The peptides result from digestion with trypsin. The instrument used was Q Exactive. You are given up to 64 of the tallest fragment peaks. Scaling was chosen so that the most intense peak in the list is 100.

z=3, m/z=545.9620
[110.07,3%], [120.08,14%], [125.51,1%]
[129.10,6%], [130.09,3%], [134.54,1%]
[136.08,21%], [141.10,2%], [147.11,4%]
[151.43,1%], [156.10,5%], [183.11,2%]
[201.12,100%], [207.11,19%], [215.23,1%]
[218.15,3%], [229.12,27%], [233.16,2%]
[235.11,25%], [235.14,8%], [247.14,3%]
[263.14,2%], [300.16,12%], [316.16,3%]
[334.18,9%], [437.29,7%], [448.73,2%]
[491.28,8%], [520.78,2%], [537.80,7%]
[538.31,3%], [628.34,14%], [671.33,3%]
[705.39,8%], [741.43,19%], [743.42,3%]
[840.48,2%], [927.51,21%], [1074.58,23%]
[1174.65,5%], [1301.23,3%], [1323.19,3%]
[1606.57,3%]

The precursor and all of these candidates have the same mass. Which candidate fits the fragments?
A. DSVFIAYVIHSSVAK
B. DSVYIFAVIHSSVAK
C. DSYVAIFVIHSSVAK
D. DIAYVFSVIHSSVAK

D fits best. A count of matched b and y ions gives 8 for A, 6 for B, 6 for C and 11 for D.

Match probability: 99%
Fragment assignments: imm. H at 110.07, imm. F at 120.08, y1-H2O at 129.10, y1-NH3 at 130.09, imm. Y at 136.08, y1 at 147.11, a2 at 201.12, internal AY-CO at 207.11, y2 at 218.15, b2 at 229.12, internal AY at 235.11, internal YV-CO at 235.14, internal VF at 247.14, internal YV at 263.14, b3 at 300.16, internal AYV at 334.18, y5 at 491.28, y10²⁺ at 537.80, y6 at 628.34, y7 at 741.43, y8 at 840.48, y9 at 927.51, y10 at 1074.58